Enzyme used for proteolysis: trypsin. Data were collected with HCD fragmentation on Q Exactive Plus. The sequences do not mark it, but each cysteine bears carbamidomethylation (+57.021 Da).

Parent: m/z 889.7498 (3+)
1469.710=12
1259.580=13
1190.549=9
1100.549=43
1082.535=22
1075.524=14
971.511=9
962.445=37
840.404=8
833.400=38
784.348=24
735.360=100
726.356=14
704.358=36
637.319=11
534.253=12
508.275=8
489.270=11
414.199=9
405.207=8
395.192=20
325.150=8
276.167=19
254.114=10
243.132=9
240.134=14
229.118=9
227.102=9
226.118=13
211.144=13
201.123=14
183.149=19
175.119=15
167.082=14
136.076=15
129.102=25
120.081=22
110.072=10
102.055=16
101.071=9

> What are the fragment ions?
a1 = 102.055, y1 = 175.119, int(PL-CO) = 183.149, int(DL-CO) = 201.123, int(PL) = 211.144, int(EP) = 227.102, int(DL) = 229.118, b2-H2O = 240.134, int(LE) = 243.132, y2 = 276.167, y3 = 405.207, y4 = 534.253, y6 = 704.358, y13-H3PO4 2+ = 735.360, y13 2+ = 784.348, y7 = 833.400, b7-H2O = 840.404, y8 = 962.445, b8 = 971.511, y9 = 1075.524, b9-H2O = 1082.535, b9 = 1100.549, y10 = 1190.549, y11-H3PO4 = 1259.580, y13-H3PO4 = 1469.710

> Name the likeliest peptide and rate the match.
EKEKDLDLEPLS(+79.97)DLEEGLEETR
How sure: very strong, 99%
Next best: n/a

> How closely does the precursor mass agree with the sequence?
Error +2.4 ppm vs. calculated m/z 889.7477.

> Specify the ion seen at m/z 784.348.
You are looking at y13 2+ at m/z 784.348, which corresponds to the last 13 residues (PLSDLEEGLEETR), charge 2+.

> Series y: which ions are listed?
y1, y2, y3, y4, y6, y7, y8, y9, y10 and y13.